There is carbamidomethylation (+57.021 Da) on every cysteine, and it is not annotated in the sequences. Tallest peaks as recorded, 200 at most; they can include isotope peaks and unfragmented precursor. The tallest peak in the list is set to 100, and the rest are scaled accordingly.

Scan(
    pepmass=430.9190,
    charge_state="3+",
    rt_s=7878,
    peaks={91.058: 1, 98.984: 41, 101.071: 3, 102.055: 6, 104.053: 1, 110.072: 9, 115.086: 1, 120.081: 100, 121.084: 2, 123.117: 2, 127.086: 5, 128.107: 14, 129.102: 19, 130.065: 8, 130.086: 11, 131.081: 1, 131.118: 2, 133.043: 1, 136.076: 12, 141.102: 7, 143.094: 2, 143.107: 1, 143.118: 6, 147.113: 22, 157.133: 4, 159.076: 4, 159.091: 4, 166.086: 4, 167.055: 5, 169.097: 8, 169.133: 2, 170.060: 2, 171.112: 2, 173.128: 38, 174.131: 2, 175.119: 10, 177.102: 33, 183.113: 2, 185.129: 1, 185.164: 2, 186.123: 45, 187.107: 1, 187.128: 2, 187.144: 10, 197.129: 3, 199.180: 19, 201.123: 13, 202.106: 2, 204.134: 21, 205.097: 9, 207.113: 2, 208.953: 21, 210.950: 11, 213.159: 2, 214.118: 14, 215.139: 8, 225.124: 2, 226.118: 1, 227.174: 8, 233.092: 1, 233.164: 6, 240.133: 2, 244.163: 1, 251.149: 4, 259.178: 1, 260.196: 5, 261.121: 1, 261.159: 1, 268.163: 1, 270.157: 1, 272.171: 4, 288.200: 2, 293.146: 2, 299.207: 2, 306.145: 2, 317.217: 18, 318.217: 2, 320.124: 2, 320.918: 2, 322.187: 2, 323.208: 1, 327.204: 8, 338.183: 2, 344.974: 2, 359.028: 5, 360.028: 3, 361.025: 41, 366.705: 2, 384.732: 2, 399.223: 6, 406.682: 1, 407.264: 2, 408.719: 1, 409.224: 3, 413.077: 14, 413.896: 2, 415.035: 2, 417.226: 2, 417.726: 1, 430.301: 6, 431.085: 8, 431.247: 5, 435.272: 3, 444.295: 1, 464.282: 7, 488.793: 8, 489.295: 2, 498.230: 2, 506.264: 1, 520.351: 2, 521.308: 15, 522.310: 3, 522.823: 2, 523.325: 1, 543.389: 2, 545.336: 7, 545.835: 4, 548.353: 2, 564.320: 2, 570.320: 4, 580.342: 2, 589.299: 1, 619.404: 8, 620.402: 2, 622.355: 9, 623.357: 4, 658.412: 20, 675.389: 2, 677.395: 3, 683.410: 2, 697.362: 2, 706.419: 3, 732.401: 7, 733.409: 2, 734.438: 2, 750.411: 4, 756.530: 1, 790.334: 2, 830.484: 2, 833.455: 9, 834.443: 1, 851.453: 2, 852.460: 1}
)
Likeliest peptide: NVLLTGATGFLGK
How sure: confident
Precursor error: +0.6 ppm; Cleavages seen: 10 of 12; Species: Homo sapiens; Order taken from the database: N1-V2, G6-A7
Peak assignments:
m/z 147.11: y1
m/z 204.13: y2
m/z 317.22: y3
m/z 464.28: y4
m/z 521.31: y5
m/z 261.16: y5^2
m/z 622.36: y6
m/z 750.41: y8
m/z 851.45: y9
m/z 322.19: y10^3
m/z 214.12: b2
m/z 327.20: b3
m/z 129.10: y1-18
m/z 130.09: y1-17
m/z 187.11: y2-17
m/z 675.39: y7-18
m/z 732.40: y8-18
m/z 366.71: y8-18^2
m/z 833.46: y9-18
m/z 834.44: y9-17
m/z 417.23: y9-18^2
m/z 580.34: b6-18
m/z 186.12: a2
m/z 299.21: a3
m/z 306.15: internal-TGF
m/z 120.08: imm. F
m/z 121.08: imm. F M+1
m/z 187.13: a2 M+1
m/z 417.73: y9-18^2 M+1
m/z 522.31: y5 M+1
m/z 623.36: y6 M+1
m/z 733.41: y8-18 M+1
m/z 852.46: y9 M+1

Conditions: Sample source (organism): Homo sapiens. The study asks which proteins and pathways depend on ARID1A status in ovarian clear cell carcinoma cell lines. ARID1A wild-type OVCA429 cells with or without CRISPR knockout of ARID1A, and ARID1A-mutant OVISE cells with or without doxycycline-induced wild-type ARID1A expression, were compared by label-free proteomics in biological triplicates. Sample details: material: cultured cells; medium: RPMI 1640 with 10% fetal calf serum. Proteolysis was carried out with trypsin. The spectra were recorded with HCD fragmentation.